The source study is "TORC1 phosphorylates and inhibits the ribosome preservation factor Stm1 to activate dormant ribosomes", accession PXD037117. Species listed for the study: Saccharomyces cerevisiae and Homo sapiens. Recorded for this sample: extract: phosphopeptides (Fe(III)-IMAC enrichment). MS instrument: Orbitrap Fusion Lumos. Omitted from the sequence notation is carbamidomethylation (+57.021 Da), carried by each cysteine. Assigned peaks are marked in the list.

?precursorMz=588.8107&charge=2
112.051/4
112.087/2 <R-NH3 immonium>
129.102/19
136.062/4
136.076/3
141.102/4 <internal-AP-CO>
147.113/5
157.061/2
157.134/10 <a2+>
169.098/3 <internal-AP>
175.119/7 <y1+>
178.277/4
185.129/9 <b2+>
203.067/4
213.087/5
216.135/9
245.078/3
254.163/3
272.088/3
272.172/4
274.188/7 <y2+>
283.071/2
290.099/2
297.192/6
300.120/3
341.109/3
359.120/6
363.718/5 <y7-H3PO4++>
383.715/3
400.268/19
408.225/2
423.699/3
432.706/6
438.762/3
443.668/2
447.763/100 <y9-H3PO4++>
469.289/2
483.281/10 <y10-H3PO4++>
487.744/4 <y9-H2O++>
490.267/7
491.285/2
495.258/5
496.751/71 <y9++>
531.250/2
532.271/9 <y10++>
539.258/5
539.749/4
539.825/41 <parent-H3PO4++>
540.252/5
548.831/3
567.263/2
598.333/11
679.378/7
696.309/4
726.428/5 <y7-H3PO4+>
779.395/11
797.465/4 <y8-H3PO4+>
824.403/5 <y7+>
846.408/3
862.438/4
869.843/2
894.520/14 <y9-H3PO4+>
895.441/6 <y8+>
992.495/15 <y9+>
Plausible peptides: {"LAPALQAAS(+79.97)VR": 0.75}